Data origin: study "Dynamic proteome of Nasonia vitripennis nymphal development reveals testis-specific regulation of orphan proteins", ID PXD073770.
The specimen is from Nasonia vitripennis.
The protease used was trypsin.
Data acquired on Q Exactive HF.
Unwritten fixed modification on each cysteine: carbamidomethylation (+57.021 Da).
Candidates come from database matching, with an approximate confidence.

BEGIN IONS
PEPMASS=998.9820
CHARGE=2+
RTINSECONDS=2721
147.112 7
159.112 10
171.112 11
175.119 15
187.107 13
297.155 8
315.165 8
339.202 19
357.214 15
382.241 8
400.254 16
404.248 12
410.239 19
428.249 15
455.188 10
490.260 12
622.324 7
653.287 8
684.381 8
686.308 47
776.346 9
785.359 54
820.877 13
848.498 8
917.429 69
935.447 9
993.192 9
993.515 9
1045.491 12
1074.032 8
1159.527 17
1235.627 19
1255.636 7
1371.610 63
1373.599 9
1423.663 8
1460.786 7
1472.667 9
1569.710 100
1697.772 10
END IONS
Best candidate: SVLGAPTPDNQPSGADTVDR [near certain]
Chemical formula: C82H133N25O33
Theoretical neutral mass: 1995.9498 Da
Precursor mass error: -0.2 ppm
Cleavages seen: 11 of 19
Protein match: General vesicular transport factor p115 (A0A7M7T6D7)
Position in protein: 10-29
Organism: Nasonia vitripennis
Residues the ladder does not order: S1-V2, P8-D9, P12-D16, T17-D19
Matched peaks: 159.112 a2, 171.112 LG internal, 175.119 y1, 187.107 b2, 339.202 b4-H2O, 357.214 b4, 400.254 a5, 410.239 b5-H2O, 428.249 b5, 455.188 PDNQ internal, 490.260 y4, 653.287 PTPDNQ internal, 686.308 y13++, 776.346 y15-H2O++, 785.359 y15++, 820.877 y16++, 917.429 y9, 935.447 b10-NH3, 1045.491 y10, 1159.527 y11, 1371.610 y13, 1472.667 y14, 1569.710 y15, 1697.772 y17